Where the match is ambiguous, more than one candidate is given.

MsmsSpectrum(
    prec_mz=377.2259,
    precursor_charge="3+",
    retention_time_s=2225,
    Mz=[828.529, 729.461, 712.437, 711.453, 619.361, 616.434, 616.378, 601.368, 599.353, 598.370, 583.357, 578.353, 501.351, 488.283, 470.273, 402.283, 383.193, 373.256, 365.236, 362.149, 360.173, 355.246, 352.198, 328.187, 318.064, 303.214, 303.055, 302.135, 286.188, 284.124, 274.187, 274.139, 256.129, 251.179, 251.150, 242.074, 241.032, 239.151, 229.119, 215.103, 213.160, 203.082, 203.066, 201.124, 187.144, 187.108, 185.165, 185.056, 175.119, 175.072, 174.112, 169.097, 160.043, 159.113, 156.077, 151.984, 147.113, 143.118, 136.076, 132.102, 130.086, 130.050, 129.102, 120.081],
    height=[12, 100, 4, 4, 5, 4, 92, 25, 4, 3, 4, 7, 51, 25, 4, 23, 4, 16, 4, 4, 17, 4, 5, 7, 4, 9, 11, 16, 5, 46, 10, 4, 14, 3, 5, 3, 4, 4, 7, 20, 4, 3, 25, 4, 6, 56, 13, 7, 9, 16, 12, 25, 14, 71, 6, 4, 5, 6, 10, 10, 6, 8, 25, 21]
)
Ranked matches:
1. VDSVLDVVRK (0.99)
Modifications: none
Molecular formula: C49H88N14O16
Calculated monoisotopic mass: 1128.6503 Da
Intensity explained: 61%
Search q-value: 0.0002
Cleavage: one end was not made by the enzyme
Fragment matches:
m/z 147.113: y1
m/z 303.214: y2
m/z 402.283: y3
m/z 501.351: y4
m/z 251.179: y4²⁺
m/z 616.378: y5
m/z 729.461: y6
m/z 365.236: y6²⁺
m/z 828.529: y7
m/z 215.103: b2
m/z 302.135: b3
m/z 129.102: y1-H2O
m/z 130.086: y1-NH3
m/z 286.188: y2-NH3
m/z 598.370: y5-H2O
m/z 599.353: y5-NH3
m/z 711.453: y6-H2O
m/z 712.437: y6-NH3
m/z 284.124: b3-H2O
m/z 383.193: b4-H2O
m/z 187.108: a2
m/z 274.139: a3
m/z 175.072: internal DS-CO
m/z 185.056: internal DS-H2O
m/z 185.165: internal VL-CO
m/z 201.124: internal LD-CO
m/z 203.066: internal DS
m/z 213.160: internal VL
m/z 229.119: internal LD
m/z 328.187: internal VLD
m/z 355.246: internal VVR
m/z 470.273: internal DVVR

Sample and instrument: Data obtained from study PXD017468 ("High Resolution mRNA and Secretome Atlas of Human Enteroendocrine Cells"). In terms of species, the sample is from Homo sapiens. Conditions of this sample: material: organoid conditioned medium; treatment: forskolin; dose: 10 µM; time: 24 h secretion after 5 days differentiation; extract: 10 kDa filtrate, endogenous peptides. The peptides come from proteins digested with trypsin. Which instrument and fragmentation? Q Exactive HF and HCD.